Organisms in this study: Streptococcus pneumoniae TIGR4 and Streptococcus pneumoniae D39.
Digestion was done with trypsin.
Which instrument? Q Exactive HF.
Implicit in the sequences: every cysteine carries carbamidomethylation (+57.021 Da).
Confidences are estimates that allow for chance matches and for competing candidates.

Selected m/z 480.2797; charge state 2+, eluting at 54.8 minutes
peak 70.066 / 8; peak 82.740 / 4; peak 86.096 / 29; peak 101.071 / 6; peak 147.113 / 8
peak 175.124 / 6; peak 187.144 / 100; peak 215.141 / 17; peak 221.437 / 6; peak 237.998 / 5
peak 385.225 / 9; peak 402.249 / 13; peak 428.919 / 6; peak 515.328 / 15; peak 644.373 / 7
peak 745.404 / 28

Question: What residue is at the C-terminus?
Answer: R = arginine.

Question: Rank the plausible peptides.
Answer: TITEIGGLR
Posterior probability: 99%

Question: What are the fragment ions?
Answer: L/I immonium = 86.096, a2 = 187.144, b2 = 215.141, y4-NH3 = 385.225, y4 = 402.249, y5 = 515.328, y6 = 644.373